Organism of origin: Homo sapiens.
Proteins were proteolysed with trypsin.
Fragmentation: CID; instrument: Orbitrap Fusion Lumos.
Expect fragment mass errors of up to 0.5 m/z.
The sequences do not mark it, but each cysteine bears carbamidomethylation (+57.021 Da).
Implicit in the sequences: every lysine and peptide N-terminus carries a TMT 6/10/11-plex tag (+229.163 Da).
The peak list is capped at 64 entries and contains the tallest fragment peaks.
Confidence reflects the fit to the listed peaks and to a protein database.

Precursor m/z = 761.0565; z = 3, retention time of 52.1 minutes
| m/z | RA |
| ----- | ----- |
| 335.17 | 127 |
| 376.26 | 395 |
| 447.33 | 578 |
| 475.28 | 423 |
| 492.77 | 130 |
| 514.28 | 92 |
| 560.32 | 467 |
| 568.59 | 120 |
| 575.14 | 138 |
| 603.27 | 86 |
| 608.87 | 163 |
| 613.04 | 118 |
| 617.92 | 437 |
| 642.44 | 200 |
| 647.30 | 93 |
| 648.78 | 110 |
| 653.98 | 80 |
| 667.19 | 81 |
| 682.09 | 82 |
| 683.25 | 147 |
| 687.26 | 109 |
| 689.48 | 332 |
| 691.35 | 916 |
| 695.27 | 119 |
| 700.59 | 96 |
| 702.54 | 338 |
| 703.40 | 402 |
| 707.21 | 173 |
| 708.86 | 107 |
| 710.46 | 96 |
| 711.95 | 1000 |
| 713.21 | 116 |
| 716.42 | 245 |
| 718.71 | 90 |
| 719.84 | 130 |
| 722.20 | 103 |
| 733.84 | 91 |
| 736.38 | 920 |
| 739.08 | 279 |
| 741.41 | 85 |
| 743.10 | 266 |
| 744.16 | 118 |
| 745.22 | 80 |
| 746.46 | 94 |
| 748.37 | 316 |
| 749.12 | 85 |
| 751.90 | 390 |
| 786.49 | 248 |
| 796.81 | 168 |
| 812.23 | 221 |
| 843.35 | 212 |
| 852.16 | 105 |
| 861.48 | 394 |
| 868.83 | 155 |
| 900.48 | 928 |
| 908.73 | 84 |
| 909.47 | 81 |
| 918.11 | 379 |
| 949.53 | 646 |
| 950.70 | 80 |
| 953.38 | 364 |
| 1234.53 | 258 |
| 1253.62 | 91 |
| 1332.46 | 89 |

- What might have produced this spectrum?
  GLGGSGGAGGPPGT(ph)PYELAK - very strong, 99%

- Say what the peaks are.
  y1 376.26
y2 447.33
y6 2+ 475.28
b4 514.28
y3 560.32
b14-H3PO4 2+ 617.92
y10-H3PO4 2+ 642.44
y4 689.48
y10 2+ 691.35
y11 2+ 719.84
y12 2+ 748.37
b8 786.49
b16 2+ 796.81
b9 843.35
b17 2+ 861.48
b10 900.48
b18 2+ 918.11
y6 949.53
y6 13C 950.70
b19 2+ 953.38

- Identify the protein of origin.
  Proline-rich protein 12 (PRR12, Q9ULL5), residues 673 to 692.

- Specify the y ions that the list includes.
  y1, y2, y3, y4, y6, y10, y11 and y12.